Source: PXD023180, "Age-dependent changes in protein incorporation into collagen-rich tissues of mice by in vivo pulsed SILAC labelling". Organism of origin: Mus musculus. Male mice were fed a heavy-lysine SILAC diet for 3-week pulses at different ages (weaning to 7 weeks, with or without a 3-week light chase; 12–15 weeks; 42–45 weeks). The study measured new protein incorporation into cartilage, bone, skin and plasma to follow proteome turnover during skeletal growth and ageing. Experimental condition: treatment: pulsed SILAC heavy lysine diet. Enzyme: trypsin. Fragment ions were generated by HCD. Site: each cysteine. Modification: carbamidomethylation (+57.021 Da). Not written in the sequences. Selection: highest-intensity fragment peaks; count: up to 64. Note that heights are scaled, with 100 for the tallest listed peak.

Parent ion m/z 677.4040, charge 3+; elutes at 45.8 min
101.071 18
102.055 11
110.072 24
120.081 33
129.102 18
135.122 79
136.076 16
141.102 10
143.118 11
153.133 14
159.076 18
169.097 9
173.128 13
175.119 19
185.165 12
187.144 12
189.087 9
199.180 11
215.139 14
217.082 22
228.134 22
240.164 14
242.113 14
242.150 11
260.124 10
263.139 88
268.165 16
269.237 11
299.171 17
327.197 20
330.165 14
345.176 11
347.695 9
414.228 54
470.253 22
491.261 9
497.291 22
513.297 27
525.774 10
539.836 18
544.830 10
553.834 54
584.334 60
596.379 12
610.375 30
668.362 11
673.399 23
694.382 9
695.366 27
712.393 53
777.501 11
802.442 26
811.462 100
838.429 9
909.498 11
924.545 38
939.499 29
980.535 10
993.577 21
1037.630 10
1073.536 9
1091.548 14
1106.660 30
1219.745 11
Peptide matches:
- K[Label:13C(6)]K[Label:13C(6)]PAGPSVSELIVQAVSSSK[Label:13C(6)], 0.99
Share of listed intensity explained: 62%
Bond coverage: 12 of 19
Protein match: Histone H1.1 (H1-1, P43275)
Precursor neutral mass: 2029.190 Da
Order not shown by the fragments: P3-V8, S9-E10
Annotation: y1 at 153.133 | y2 at 240.164 | y3 at 327.197 | y4 at 414.228 | y5 at 513.297 | y6 at 584.334 | y7 at 712.393 | y8 at 811.462 | y9 at 924.545 | y10 at 1037.630 | b2 at 269.237 | b2^2+ at 135.122 | b8 at 777.501 | b10 at 993.577 | b10^2+ at 497.291 | b11 at 1106.660 | b11^2+ at 553.834 | b12 at 1219.745 | b12^2+ at 610.375 | y7-18 at 694.382 | y7-17 at 695.366 | y7-18^2+ at 347.695 | b11-18^2+ at 544.830 | PA-28 internal at 141.102 | PA internal at 169.097 | SE-28 internal at 189.087 | SE internal at 217.082 | VQ internal at 228.134 | GPS internal at 242.113 | VQA internal at 299.171 | SEL internal at 330.165 | AVSS internal at 345.176 | Q immonium at 101.071 | E immonium at 102.055